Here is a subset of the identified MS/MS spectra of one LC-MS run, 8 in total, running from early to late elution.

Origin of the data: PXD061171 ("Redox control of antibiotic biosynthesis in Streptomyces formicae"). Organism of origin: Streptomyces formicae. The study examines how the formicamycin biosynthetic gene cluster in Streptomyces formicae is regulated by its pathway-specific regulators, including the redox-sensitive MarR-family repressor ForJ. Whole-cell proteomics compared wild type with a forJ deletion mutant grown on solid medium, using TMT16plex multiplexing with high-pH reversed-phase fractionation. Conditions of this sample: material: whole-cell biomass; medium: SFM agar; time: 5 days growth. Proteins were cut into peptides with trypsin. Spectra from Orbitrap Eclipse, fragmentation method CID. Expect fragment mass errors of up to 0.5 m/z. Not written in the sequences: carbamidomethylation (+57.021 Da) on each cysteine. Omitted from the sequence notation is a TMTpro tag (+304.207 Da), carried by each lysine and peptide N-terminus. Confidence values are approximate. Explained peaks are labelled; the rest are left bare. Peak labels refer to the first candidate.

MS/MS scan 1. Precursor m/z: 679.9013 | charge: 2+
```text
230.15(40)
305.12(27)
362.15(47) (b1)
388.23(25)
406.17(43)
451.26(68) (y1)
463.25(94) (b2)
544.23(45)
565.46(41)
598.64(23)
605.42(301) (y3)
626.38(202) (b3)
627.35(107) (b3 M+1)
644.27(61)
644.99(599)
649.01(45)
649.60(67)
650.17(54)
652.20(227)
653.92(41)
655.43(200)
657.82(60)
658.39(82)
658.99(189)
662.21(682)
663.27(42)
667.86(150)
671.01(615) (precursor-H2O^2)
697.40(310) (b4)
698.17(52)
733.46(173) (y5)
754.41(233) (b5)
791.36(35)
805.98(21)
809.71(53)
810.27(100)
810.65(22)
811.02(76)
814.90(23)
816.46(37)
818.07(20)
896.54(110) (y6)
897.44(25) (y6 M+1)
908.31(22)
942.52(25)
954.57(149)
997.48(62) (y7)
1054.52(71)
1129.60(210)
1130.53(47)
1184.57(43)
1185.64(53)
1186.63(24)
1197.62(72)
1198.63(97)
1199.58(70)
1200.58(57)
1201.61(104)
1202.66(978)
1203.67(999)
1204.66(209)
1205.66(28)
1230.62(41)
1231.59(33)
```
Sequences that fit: {"GTYAGPGK": "very high"}
Formula: C49[13C]14H101N11[15N]4O17
Precursor error: +2.2 ppm
Share of listed intensity explained: 26%
Cleavages seen: 6 of 7
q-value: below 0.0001
Precursor neutral mass: 1357.788 Da

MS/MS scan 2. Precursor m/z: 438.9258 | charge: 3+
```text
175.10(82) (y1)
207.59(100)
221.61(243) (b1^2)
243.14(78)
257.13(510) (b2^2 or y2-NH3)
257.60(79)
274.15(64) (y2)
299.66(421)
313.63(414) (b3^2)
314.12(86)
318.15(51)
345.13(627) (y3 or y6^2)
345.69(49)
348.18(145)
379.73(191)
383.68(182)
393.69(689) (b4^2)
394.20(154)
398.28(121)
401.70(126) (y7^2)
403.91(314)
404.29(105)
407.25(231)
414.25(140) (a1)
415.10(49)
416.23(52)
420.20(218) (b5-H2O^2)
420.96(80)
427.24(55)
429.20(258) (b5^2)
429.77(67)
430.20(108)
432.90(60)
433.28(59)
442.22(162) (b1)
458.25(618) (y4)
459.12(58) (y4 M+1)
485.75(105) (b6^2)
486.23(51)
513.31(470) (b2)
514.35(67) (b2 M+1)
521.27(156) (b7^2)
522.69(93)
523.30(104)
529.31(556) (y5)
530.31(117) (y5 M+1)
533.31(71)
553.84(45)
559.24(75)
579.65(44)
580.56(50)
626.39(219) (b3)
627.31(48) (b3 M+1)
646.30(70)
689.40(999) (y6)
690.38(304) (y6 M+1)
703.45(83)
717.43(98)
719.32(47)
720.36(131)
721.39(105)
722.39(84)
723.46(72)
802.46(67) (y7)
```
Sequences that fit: {"HALCALAVR": "very high"}
Formula: C51[13C]7H100N16[15N]2O14S
Precursor error: -0.5 ppm
Share of listed intensity explained: 64%
Cleavages seen: 8 of 8
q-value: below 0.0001
Precursor neutral mass: 1313.756 Da

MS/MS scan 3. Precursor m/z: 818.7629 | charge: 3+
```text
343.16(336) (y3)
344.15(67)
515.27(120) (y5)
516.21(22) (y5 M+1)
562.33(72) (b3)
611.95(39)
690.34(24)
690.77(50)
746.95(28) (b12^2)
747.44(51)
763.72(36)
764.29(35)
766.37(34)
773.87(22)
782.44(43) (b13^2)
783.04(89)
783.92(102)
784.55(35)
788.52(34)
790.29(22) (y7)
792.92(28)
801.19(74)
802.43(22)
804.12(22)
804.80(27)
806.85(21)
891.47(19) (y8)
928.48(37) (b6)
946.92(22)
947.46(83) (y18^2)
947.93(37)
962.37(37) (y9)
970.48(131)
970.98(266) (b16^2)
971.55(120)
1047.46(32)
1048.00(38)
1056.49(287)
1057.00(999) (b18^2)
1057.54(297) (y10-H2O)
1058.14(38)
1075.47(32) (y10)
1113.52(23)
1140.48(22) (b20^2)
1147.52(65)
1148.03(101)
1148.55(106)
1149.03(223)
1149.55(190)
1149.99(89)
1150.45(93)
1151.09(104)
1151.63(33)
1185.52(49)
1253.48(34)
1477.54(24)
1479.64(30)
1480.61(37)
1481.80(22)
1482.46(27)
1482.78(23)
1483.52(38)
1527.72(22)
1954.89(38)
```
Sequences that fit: {"AADRPLPPGTVLATCDGDPAR": "high"}
Formula: C98[13C]7H173N29[15N]2O34S
Precursor error: +0.5 ppm
Share of listed intensity explained: 46%
Cleavages seen: 9 of 20
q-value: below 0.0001
Precursor neutral mass: 2453.267 Da

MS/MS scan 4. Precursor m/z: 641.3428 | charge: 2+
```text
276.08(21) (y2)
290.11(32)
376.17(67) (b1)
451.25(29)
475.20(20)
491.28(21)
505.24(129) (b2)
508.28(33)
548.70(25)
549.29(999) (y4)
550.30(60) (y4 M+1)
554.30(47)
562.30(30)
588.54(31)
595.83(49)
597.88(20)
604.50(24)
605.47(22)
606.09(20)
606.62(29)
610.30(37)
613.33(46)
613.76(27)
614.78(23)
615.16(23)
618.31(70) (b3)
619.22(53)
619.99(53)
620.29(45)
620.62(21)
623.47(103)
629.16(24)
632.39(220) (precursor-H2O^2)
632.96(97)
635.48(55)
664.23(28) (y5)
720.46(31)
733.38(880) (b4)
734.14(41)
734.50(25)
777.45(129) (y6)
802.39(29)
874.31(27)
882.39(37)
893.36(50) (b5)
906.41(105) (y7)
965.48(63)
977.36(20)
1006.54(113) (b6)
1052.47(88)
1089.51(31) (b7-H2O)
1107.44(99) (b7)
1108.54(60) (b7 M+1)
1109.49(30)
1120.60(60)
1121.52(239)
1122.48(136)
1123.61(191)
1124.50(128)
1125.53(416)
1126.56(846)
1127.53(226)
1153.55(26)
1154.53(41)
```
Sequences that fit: {"AELDCLTR": "very high"}
Formula: C47[13C]7H93N13[15N]2O18S
Precursor error: -0.7 ppm
Share of listed intensity explained: 45%
Cleavages seen: 7 of 7
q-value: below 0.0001
Precursor neutral mass: 1280.671 Da

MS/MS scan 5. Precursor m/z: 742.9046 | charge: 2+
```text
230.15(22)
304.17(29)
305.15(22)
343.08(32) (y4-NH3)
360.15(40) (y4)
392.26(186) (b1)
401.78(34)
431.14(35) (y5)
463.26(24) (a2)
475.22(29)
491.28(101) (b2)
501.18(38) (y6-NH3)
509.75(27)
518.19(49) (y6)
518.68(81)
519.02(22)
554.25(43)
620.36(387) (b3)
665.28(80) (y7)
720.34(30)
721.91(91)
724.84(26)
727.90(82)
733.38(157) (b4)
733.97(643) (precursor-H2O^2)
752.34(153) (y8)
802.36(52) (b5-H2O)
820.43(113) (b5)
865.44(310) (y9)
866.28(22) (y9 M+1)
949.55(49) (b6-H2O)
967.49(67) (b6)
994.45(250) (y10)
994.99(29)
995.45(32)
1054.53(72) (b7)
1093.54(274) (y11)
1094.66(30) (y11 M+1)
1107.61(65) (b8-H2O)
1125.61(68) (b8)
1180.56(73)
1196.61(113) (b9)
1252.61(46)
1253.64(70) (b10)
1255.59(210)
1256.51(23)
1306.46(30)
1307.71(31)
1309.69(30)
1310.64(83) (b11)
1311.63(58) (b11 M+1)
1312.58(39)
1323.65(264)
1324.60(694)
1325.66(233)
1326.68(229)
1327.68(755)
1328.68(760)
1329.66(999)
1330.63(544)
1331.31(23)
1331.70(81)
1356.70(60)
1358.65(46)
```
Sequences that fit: {"SVELSFSAAGGR": "very high"}
Formula: C58[13C]7H106N16[15N]2O21
Precursor error: -0.6 ppm
Share of listed intensity explained: 39%
Cleavages seen: 11 of 11
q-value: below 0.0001
Precursor neutral mass: 1483.795 Da

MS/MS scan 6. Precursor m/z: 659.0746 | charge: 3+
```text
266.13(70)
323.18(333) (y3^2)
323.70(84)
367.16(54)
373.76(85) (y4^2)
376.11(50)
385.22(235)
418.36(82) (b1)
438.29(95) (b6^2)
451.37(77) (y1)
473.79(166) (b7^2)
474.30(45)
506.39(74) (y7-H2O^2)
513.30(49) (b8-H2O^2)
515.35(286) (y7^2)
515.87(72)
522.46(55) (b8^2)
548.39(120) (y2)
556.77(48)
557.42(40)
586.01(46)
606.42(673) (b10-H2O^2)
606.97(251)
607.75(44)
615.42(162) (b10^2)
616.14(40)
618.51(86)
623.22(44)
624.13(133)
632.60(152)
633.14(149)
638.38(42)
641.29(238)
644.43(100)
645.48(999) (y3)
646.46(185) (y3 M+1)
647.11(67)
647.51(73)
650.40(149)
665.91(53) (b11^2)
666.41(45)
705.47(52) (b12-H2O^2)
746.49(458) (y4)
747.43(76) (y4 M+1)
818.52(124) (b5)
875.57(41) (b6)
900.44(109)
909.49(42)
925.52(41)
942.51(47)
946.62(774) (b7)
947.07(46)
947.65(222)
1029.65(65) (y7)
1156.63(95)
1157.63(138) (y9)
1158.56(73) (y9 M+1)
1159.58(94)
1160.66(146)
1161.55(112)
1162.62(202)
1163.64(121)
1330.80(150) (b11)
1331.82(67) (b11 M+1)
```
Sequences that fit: {"LTTVVGAPSVTPPK": "very high"}
Formula: C78[13C]14H157N17[15N]4O25
Precursor error: +0.5 ppm
Share of listed intensity explained: 60%
Cleavages seen: 9 of 13
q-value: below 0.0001
Precursor neutral mass: 1974.202 Da

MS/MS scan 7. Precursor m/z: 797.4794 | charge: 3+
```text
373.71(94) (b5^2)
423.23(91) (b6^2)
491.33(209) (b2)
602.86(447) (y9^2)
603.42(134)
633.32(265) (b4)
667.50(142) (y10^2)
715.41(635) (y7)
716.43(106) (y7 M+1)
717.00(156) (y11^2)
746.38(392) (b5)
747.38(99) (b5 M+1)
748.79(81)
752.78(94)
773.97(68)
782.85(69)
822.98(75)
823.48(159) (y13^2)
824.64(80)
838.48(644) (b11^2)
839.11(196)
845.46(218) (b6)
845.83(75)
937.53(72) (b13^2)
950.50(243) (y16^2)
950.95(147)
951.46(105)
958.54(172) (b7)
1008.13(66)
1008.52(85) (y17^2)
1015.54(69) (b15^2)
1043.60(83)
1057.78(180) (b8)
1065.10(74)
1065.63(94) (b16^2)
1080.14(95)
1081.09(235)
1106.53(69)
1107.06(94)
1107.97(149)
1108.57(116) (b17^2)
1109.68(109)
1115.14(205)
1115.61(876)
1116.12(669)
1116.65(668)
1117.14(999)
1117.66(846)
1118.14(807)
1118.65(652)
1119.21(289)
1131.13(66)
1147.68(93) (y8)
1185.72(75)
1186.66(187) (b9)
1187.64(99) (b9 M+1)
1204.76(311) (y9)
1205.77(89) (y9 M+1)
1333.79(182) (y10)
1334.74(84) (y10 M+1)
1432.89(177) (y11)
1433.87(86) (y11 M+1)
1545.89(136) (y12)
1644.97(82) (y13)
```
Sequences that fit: {"ADAAIVLVEGKPTGVVSR": "very high"}
Formula: C94[13C]14H186N24[15N]4O31
Precursor error: -1.1 ppm
Share of listed intensity explained: 43%
Cleavages seen: 14 of 17
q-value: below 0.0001
Precursor neutral mass: 2389.416 Da

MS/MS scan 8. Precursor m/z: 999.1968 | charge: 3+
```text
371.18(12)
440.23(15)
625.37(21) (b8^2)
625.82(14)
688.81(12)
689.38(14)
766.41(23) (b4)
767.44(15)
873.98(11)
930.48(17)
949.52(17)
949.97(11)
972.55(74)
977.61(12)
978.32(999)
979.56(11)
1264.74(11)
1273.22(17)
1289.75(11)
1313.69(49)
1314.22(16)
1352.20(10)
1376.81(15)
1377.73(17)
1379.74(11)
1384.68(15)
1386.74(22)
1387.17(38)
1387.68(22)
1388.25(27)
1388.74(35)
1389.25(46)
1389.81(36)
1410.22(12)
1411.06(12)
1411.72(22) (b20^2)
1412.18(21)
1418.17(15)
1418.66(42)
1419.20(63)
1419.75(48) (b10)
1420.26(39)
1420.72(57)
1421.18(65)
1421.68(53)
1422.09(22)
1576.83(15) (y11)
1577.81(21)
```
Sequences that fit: {"M[+15.9949]EANLEQLAVAESWENGKPVR": "high"}
Formula: C118[13C]14H213N31[15N]4O41S
Precursor error: -1.5 ppm
Share of listed intensity explained: 6%
Cleavages seen: 4 of 20
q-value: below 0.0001
Precursor neutral mass: 2994.569 Da